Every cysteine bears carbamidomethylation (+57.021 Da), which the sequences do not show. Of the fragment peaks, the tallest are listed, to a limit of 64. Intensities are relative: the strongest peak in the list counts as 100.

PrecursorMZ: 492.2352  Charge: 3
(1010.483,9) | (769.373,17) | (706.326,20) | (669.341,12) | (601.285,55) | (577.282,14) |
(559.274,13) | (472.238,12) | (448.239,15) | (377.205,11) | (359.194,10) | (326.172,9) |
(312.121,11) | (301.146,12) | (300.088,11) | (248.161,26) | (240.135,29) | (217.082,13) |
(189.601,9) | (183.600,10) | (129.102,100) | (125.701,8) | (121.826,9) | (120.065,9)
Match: DEKVEPAEEAEKT (99%)
Modified residues: none; Molecular formula: C61H99N15O27; Calculated mass: 1473.6835 Da; Mass error: +0.2 ppm; Share of listed intensity explained: 53%; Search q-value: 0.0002; Protein: Golgi-specific brefeldin A-resistance guanine nucleotide exchange factor 1 (LOC113503891, A0A7E5WNB1); Protein positions: 327-339; Taxon: Trichoplusia ni; Precursor neutral mass: 1473.684 Da
What each peak is:
(1010.483,9) ? | (769.373,17) b7 | (706.326,20) y6 | (669.341,12) ? | (601.285,55) b5 | (577.282,14) y5 |
(559.274,13) y5-H2O | (472.238,12) b4 | (448.239,15) y4 | (377.205,11) y3 | (359.194,10) y3-H2O | (326.172,9) internal VEP |
(312.121,11) ? | (301.146,12) b5++ | (300.088,11) ? | (248.161,26) y2 | (240.135,29) ? | (217.082,13) a2 |
(189.601,9) ? | (183.600,10) ? | (129.102,100) ? | (125.701,8) ? | (121.826,9) ? | (120.065,9) y1

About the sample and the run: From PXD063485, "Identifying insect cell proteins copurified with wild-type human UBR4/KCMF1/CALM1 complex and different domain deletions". The specimen is from Trichoplusia ni. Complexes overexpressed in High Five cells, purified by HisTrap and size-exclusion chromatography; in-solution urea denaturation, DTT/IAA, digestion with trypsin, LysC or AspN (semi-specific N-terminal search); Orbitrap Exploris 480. Experimental condition: strain: High Five cells; material: purified recombinant human UBR4/KCMF1/CALM1 complex with copurified insect proteins; extract: HisTrap affinity and size-exclusion purification. Peptides were produced with Asp-N as the protease. The mass spectrometer used was Orbitrap Exploris 480, with HCD as the fragmentation method.